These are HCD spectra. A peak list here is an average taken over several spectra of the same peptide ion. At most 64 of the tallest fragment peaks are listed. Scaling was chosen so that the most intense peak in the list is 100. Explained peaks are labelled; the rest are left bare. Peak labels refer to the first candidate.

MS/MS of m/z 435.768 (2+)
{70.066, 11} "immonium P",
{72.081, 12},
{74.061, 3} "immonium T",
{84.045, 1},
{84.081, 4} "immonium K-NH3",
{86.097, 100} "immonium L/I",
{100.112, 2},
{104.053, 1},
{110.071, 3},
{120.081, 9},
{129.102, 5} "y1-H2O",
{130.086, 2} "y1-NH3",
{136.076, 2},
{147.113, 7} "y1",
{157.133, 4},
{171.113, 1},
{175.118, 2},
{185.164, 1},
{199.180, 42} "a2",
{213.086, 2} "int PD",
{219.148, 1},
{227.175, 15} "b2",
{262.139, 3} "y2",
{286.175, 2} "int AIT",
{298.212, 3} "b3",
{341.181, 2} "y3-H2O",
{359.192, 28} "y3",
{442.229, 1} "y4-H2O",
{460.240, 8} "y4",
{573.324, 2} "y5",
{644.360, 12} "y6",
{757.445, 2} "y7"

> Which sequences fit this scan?
LLAITPDK, 0.99

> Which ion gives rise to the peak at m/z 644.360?
The peak at m/z 644.360 comes from y6, that is, the last 6 residues (AITPDK), charge 1+.

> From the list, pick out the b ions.
b2 and b3.